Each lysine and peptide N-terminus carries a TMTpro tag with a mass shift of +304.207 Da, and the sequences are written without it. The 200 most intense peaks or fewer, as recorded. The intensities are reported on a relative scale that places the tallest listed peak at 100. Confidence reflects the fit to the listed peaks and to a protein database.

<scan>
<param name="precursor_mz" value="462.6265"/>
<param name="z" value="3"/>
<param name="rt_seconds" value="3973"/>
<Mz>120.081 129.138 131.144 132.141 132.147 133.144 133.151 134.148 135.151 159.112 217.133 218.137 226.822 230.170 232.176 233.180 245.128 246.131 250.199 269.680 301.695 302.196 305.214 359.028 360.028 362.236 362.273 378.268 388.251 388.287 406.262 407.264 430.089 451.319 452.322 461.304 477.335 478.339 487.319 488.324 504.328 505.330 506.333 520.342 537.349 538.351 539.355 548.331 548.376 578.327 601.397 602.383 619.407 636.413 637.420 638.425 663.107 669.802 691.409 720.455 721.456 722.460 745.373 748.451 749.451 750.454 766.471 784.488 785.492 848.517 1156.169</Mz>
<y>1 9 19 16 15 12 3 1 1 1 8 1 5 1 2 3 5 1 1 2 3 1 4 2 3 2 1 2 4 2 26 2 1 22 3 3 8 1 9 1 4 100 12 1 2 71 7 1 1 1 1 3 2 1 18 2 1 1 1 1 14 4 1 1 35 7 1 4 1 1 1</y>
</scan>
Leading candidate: TVPFVSK 99%
Chemical formula: C53[13C]14H110N10[15N]4O16; Monoisotopic mass: 1384.8575 Da; Mass error: +0.1 ppm; Matched intensity: 91%; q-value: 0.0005
Ion assignments: 505.330 is b2; 538.351 is y2; 749.451 is b4; 406.262 is b1; 451.319 is y1; 131.144 is reporter; 637.420 is y3; 132.141 is reporter; 132.147 is reporter; 721.456 is a4; 133.144 is reporter; 506.333 is b2 13C; 487.319 is b2-H2O; 129.138 is reporter; 477.335 is a2; 217.133 is int. PF-CO; 750.454 is b4 13C; 539.355 is y2 13C; 245.128 is int. PF; 784.488 is y4; 305.214 is cleaved tag; 722.460 is a4 13C; 133.151 is reporter; 602.383 is b3; 452.322 is y1 13C; 407.264 is b1 13C; 378.268 is a1; 638.425 is y3 13C; 269.680 is y2++; 619.407 is y3-H2O; 134.148 is reporter; 520.342 is y2-H2O; 488.324 is b2-H2O 13C; 478.339 is a2 13C; 785.492 is y4 13C; 120.081 is immonium F; 135.151 is reporter; 246.131 is int. PF 13C; 848.517 is b5; 218.137 is int. PF-CO 13C; 766.471 is y4-H2O

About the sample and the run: Enzyme: trypsin. Spectrometer: Orbitrap Fusion Lumos.